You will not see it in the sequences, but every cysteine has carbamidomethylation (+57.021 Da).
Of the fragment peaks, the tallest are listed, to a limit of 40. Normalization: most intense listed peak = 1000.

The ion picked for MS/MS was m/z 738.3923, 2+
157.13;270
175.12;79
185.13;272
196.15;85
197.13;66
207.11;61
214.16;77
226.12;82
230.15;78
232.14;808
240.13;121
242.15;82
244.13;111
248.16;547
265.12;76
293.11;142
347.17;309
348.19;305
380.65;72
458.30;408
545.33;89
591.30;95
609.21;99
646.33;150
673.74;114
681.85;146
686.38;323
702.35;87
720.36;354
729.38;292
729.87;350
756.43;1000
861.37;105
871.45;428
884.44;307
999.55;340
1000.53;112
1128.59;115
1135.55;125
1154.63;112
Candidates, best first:
#1 LAYEKDPNSPLTK - fair, 65%
#2 LAYEKDPNSPITK - speculative, 30%
These differ only by I and L, which have the same mass.
Precursor neutral mass: 1474.770 Da
Peak labels under the best match:
ion	m/z
y2 +TK	248.16
y4 +PL	458.30
y5 +S	545.33
y7 +PN	756.43
y8 +D	871.45
y9 +K	999.55
y10 +E	1128.59
y11++ +Y	646.33
y12++ +A	681.85
b2 +LA	185.13
b3 +Y	348.19
b6 +EKD	720.36
y2-H2O	230.15
a2	157.13
p-H2O++	729.38
internal KD	244.13
internal YE-CO	265.12
internal YE	293.11

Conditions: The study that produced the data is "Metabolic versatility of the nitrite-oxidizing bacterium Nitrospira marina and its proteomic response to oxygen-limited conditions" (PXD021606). In terms of species, the sample is from Nitrospira marina Nb-295. Proteins were digested with trypsin. Note that the instrument was Q Exactive.